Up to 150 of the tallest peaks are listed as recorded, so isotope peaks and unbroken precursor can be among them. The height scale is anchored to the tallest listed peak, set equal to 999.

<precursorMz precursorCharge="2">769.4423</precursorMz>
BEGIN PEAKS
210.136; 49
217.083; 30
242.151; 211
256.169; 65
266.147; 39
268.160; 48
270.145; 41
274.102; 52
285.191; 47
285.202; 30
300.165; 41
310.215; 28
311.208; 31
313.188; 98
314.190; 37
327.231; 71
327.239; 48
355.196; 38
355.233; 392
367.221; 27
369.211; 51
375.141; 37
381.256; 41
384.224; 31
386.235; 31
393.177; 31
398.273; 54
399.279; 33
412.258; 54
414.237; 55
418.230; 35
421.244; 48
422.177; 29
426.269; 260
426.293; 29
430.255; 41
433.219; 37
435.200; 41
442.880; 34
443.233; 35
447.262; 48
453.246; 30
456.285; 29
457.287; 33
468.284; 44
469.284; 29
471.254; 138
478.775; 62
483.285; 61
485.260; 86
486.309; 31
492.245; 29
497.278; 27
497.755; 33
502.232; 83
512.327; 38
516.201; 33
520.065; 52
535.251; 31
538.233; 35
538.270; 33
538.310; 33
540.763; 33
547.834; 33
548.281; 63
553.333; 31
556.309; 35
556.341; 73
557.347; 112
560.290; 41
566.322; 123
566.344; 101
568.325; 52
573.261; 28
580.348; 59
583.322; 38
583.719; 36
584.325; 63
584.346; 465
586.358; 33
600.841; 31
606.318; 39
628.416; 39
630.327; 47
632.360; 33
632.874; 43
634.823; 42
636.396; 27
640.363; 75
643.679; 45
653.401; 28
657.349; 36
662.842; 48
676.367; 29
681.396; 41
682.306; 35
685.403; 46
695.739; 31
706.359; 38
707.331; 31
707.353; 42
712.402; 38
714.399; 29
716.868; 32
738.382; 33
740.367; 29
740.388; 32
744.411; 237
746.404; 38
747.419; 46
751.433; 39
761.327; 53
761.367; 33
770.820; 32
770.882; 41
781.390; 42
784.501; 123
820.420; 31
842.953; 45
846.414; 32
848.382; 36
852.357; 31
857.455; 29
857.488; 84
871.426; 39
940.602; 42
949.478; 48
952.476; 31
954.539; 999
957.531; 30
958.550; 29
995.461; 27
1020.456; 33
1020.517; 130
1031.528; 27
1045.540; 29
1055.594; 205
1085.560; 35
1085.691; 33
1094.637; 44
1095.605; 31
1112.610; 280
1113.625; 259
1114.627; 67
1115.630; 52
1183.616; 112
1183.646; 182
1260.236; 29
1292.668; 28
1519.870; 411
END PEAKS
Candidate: AAVLAGTPIPVLMER
Estimated confidence: 99%
Calculated mass: 1536.8698 Da
Bond coverage: 9 of 14
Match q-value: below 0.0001
Taxon: Caulobacter vibrioides
Residues whose order the peaks leave open: A1-V3, P10-V11, M13-R15
Peak assignments:
242.151 → b3+
327.239 → a4+
355.233 → b4+
369.211 → int GTPI
398.273 → a5+
426.269 → b5+
435.200 → y3+
483.285 → b6+
548.281 → y4+
556.341 → a7+
566.322 → b7-H2O+
583.322 → y11-H2O++
584.346 → b7+
630.327 → y5-NH3+
640.363 → y12-NH3++
681.396 → b8+
744.411 → y6+
857.488 → y7+
954.539 → y8+
1055.594 → y9+
1112.610 → y10+
1183.646 → y11+
Probable co-eluting peptide: SEGFVAELM(+15.99)NAISR/2 at m/z 770.37, with b2+ 217.083, b3+ 274.102, y6+ 707.353, y8+ 949.478, y9+ 1020.517

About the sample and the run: Material from Caulobacter vibrioides NA1000 was analysed. Sample details: strain: NA1000; medium: PYE. The proteins had been digested by trypsin. Spectra from timsTOF Pro.